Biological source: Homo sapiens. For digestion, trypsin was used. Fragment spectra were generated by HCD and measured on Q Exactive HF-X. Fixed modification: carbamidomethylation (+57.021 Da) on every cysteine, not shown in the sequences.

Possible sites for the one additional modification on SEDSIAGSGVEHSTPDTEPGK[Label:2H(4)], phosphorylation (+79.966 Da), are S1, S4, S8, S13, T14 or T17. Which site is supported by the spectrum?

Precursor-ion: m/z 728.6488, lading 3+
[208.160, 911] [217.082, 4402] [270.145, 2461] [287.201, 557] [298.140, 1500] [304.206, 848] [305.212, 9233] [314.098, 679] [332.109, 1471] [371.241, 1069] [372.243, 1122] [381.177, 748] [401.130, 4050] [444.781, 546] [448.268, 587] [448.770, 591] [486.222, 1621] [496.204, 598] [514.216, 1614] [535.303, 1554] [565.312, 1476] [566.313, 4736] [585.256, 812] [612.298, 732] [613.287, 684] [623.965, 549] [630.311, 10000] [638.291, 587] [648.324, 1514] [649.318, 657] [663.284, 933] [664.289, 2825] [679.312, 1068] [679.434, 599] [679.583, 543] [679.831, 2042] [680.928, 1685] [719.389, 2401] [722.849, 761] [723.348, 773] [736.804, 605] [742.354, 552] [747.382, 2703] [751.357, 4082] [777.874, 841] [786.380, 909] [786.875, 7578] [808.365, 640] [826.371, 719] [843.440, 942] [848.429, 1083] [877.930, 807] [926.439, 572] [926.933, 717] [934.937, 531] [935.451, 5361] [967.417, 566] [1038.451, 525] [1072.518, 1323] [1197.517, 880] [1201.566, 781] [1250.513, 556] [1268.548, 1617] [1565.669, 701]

Compatible with b2 at 217.082 and b3 at 332.109: S4. Not compatible: S1. A fit to y14(2+) at 722.849, y15(2+) at 751.357 and y16(2+) at 786.875 is obtained with S4 and not with S8. Evidence: y15(2+) at 751.357, y16(2+) at 786.875 and y10 at 1072.518. Fits S4. Does not fit S13. It sits on S4: SEDS[Phospho]IAGSGVEHSTPDTEPGK[Label:2H(4)].

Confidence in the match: 0.98
Identified fragments: 208.160: y2; 217.082: b2; 287.201: y3-18; 305.212: y3; 314.098: b3-18; 332.109: b3; 401.130: b4-98; 514.216: b5-98; 535.303: y5; 585.256: b6-98; 722.849: y14(2+); 723.348: y14(2+) iso1; 742.354: y15-18(2+); 747.382: y7; 751.357: y15(2+); 777.874: y16-18(2+); 786.875: y16(2+); 848.429: y8; 877.930: y18-98(2+); 1072.518: y10; 1201.566: y11